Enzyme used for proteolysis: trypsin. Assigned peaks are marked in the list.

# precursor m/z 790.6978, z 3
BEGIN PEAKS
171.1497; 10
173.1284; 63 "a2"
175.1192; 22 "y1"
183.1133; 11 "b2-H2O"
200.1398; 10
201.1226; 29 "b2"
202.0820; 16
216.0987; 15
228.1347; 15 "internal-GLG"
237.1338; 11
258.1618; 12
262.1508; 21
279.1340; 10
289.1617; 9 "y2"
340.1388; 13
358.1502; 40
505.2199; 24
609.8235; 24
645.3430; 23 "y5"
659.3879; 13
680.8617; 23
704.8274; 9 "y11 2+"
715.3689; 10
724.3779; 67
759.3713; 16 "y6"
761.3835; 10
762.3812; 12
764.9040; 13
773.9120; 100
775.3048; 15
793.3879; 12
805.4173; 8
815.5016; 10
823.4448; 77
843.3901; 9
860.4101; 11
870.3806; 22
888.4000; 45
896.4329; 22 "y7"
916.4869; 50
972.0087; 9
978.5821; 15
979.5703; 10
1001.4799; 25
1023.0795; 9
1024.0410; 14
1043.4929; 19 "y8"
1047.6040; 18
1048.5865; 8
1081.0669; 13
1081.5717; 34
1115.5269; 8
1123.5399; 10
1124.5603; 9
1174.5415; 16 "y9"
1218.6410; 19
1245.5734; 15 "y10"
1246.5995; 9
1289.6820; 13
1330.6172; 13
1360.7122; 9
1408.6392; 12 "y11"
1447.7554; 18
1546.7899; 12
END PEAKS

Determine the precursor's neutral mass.
The value is 2369.072 Da, the product of (m/z − 1.00728) and 3.

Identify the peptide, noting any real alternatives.
SLEEGLGFEYAMFHNQVENR (99%)

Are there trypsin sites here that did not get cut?
Missed cleavages: none.